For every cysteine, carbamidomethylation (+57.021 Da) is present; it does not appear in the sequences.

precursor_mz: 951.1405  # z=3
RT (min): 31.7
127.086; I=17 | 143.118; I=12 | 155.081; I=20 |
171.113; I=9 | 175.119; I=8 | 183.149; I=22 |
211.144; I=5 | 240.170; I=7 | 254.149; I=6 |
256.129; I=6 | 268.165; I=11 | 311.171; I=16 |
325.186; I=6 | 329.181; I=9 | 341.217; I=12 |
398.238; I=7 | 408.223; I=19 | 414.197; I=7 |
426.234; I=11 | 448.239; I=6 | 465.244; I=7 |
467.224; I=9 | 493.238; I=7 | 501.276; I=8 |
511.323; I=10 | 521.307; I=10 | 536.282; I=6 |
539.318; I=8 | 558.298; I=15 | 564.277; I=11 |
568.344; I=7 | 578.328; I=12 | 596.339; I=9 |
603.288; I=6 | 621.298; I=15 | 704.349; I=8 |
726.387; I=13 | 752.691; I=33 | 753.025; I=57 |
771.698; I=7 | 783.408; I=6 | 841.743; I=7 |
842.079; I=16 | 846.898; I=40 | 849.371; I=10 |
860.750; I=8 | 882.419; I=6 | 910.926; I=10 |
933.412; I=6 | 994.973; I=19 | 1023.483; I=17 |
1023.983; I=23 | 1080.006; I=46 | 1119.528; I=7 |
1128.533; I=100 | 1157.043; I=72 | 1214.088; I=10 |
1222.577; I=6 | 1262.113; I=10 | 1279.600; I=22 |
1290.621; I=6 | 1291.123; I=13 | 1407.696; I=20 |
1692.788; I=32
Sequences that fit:
- GLTGPIGPPGPAGAN(deam)GEKGEVGPPGPAGSAGAR - fairly high
Mods: deamidation on N15 | Molecular formula: C122H195N37O42 | Backbone bonds with an ion: 6 of 32 | Protein match: Collagen alpha-1(II) chain (COL2A1, P02458) | Position in protein: 786-818 | Species: Homo sapiens | Precursor neutral mass: 2850.400 Da
Matched peaks:
- 175.119: y1+
- 171.113: b2+
- 329.181: b4+
- 426.234: b5+
- 539.318: b6+
- 596.339: b7+
- 254.149: b3-H2O+
- 311.171: b4-H2O+
- 408.223: b5-H2O+
- 521.307: b6-H2O+
- 578.328: b7-H2O+
- 143.118: a2+
- 398.238: a5+
- 511.323: a6+
- 568.344: a7+
- 256.129: TGP internal
- 268.165: GPI internal
- 325.186: GPIG internal
- 467.224: PGPAGS internal

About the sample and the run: The sample was taken from Homo sapiens. Experimental condition: clinical group: histologically normal; time: fetal; material: heart; extract: basic reversed-phase peptide fractionation; method: basic reversed-phase fractionation, LTQ Orbitrap Elite; fraction: 16. Peptides were generated by digestion with trypsin. Fragmentation by HCD.